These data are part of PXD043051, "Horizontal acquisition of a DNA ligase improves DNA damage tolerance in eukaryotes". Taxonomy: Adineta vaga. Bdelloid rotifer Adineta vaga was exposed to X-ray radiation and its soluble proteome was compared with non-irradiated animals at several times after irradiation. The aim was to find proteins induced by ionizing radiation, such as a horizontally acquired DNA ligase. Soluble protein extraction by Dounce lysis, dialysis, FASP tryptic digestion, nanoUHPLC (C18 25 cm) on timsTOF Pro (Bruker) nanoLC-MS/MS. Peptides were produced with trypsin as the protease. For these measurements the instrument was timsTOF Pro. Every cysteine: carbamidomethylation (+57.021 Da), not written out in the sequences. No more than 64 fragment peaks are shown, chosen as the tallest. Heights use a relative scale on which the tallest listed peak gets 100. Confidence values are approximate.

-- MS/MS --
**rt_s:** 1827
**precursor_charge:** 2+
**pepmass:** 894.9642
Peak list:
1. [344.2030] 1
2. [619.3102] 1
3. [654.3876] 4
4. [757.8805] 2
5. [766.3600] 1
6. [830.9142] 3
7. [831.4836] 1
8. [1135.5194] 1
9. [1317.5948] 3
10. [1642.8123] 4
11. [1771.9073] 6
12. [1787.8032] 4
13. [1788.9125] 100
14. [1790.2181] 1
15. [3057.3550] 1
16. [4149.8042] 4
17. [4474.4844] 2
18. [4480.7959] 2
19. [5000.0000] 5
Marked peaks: b5 619.3102 | y15^2 830.9142 | b11 1135.5194 | b15 1642.8123 | precursor 1788.9125
Leading candidate: KFDLDGSGSIDKHELK [90%]
Modifications: none
Elemental formula: C78H125N21O27
Calculated mass: 1787.9054 Da
Precursor mass error: +4.7 ppm
Share of listed intensity explained: 74%
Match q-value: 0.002
Precursor neutral mass: 1787.914 Da